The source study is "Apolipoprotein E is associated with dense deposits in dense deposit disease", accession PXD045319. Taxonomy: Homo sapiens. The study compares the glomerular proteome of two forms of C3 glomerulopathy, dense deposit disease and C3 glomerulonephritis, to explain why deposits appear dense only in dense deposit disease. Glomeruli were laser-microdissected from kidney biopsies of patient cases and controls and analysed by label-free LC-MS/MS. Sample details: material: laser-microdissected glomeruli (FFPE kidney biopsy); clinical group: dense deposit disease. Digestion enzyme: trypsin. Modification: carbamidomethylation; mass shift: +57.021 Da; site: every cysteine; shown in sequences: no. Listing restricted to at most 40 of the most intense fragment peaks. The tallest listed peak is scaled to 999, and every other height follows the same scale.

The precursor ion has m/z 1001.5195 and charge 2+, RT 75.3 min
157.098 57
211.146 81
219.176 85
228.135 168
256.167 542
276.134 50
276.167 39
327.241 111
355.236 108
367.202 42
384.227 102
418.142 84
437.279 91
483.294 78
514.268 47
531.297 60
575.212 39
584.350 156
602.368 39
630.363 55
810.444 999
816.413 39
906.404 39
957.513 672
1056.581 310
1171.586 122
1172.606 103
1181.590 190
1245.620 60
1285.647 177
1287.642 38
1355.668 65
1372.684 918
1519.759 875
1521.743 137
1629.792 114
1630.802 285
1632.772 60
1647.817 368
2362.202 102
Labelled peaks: nothing assigned
Peptide matches: no peptide assigned
Measured neutral mass: 2001.024 Da